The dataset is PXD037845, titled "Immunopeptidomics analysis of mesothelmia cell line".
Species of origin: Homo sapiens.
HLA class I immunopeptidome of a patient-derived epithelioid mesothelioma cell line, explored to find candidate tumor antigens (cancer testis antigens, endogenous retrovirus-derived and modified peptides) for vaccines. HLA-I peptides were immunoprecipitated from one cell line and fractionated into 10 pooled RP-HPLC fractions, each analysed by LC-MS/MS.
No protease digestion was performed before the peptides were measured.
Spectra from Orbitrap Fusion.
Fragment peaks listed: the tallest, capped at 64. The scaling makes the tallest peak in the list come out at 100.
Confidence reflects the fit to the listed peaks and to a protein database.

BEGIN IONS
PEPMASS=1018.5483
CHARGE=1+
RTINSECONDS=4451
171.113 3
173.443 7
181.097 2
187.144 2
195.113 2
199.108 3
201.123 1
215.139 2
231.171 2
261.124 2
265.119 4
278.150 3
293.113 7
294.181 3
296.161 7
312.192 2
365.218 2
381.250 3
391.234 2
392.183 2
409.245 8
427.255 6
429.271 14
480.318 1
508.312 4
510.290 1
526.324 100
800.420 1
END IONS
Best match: YEVTPPTLV
Probability correct: 99%
Modifications: none; Chemical formula: C48H75N9O15; Precursor error: +2.7 ppm; Matched intensity: 87%; Cleavages seen: 5 of 8; Protein: Asparagine--tRNA ligase, cytoplasmic (NARS1, O43776); Precursor neutral mass: 1017.541 Da
Labelled peaks: y5 526.324, y4 429.271, internal PPTL 409.245, internal TPP 296.161, b2 293.113, y5-18 508.312, a2 265.119, internal TP-28 171.113, internal PTL-18 294.181, internal TP 199.108, internal TPP-18 278.150, internal PTL 312.192, internal TL-28 187.144, b3 392.183, internal TL 215.139, internal TP-18 181.097, y2 231.171, internal PP 195.113, internal VT 201.123